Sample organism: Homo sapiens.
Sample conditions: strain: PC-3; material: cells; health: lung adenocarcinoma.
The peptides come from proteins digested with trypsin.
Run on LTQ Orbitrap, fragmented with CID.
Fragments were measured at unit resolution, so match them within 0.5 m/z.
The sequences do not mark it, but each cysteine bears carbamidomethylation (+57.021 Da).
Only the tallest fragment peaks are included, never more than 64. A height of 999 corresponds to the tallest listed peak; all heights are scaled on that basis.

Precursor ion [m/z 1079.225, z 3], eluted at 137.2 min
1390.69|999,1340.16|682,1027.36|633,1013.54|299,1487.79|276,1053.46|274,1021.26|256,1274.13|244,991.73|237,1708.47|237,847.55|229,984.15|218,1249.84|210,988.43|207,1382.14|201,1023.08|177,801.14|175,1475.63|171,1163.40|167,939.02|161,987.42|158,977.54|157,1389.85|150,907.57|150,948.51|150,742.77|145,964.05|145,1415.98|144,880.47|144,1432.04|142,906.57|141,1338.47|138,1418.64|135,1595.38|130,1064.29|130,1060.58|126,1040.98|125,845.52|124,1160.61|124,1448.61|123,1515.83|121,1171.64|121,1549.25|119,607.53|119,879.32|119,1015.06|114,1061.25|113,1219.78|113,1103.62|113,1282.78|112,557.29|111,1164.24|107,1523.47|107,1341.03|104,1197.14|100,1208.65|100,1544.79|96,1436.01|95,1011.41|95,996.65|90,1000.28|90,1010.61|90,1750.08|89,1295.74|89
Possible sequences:
1) (carb)-LEGLTDEFEELEFLSTINVGLTSIANLPK, tentative, 40%
Neutral mass: 3234.653 Da
Annotated peaks: 557.29 [b5]; 801.14 [b7]; 948.51 [b8]; 996.65 [b17-H2O^2 or y10-NH3]; 1013.54 [y10]; 1053.46 [b18-H2O^2]; 1197.14 [b21^2]; 1208.65 [y12-H2O]; 1282.78 [y23^2]; 1340.16 [y24^2]; 1390.69 [y25^2]; 1448.61 [b12]; 1475.63 [y27^2]; 1487.79 [b27-H2O^2]